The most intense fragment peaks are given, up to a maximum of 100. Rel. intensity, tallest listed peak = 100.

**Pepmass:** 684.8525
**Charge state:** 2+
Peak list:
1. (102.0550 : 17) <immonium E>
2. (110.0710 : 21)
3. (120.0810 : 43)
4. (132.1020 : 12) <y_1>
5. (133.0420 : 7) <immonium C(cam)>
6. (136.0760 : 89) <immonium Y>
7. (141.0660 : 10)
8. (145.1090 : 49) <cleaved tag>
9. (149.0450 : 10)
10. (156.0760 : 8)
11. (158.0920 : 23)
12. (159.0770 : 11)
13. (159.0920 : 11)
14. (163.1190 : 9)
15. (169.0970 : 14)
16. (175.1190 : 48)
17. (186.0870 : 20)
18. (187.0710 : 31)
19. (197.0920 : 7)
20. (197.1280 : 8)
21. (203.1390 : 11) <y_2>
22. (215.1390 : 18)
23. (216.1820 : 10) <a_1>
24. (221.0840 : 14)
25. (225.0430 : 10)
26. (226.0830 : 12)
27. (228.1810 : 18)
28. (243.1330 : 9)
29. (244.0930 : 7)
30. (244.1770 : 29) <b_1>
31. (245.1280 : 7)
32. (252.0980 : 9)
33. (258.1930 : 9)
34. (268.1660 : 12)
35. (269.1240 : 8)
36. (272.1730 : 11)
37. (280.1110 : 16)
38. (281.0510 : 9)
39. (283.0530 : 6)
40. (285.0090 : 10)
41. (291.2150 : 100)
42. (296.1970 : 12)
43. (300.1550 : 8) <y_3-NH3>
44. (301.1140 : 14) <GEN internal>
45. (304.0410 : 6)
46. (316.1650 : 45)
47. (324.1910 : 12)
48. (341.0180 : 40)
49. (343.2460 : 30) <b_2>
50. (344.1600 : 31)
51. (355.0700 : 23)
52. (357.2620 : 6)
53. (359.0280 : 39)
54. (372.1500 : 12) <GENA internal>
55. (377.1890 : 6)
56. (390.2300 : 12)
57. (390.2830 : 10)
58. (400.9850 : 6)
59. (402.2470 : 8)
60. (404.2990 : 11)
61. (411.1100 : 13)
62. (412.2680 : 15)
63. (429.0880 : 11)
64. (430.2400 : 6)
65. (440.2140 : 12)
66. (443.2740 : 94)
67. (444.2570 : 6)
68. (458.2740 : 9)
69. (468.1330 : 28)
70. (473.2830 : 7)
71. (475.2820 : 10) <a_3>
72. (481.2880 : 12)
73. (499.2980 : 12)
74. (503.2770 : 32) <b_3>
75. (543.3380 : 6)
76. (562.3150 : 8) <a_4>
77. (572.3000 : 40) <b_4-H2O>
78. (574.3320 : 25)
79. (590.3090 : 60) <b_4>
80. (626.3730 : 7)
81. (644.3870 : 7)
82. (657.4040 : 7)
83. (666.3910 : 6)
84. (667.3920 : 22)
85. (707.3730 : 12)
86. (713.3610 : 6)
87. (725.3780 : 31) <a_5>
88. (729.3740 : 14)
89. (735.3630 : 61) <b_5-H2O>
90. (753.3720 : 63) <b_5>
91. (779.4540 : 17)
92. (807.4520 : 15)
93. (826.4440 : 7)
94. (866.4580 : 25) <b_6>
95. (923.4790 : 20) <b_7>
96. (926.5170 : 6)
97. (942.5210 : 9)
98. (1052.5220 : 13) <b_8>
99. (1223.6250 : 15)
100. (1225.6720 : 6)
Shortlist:
* (+144.10)-VVC(+57.02)SYLGENAL	confident, 99%
Mods: an iTRAQ 4-plex tag on the N-terminus and carbamidomethylation on C3
Formula: C57[13C]3H97N14[15N]O19S
Calculated monoisotopic mass: 1367.6877 Da
Matched intensity: 34%
Bond coverage: 10 of 10
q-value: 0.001
Specificity: one end was not made by the enzyme

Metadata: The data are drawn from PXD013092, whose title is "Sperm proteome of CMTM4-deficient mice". Species of origin: Mus musculus. Peptides were produced with trypsin as the protease. Instrument of acquisition: Q Exactive.